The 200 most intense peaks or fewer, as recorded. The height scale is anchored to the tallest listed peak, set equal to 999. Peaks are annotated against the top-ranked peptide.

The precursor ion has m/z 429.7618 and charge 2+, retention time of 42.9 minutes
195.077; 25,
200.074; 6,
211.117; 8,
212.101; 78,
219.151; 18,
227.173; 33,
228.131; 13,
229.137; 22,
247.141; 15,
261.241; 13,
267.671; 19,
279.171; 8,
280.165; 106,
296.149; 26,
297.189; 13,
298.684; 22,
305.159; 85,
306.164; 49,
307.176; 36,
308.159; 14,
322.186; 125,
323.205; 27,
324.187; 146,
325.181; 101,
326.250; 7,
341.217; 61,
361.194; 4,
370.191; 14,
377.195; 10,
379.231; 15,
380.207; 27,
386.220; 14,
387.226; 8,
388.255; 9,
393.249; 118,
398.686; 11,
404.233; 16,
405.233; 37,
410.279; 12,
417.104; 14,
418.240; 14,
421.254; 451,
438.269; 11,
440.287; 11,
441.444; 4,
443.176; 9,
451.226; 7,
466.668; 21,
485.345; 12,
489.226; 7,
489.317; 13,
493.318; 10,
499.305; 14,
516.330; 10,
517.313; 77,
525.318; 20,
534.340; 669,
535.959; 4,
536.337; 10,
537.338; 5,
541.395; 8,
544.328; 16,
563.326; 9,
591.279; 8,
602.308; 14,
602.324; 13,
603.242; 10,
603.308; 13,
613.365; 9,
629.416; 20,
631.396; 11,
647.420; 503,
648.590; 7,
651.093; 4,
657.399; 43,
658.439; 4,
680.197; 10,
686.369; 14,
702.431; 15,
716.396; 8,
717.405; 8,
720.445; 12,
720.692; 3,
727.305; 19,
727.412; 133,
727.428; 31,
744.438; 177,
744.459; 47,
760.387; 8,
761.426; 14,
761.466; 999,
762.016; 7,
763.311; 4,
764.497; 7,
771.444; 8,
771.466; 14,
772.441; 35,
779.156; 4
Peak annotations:
* 534.340 = y4
* 421.254 = y3
* 325.181 = b4
* 517.313 = y4-NH3
* 307.176 = b4-H2O
* 267.671 = y4^2
* 404.233 = y3-NH3
* 702.431 = y6
* 228.131 = b3
* 297.189 = a4
* 438.269 = b5
* 631.396 = y5
* 516.330 = y4-H2O
Peptide: VGAPLFVR, moderate, 65% / VGAPLVFR, very low, 10%
These differ by one swap of neighbours.

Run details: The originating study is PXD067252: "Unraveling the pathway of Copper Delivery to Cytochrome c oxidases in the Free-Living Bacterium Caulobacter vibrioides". The sample was obtained from Caulobacter vibrioides NA1000. Sample conditions: strain: NA1000; material: whole cells. The peptides come from proteins digested with trypsin. Note that the instrument was timsTOF Pro.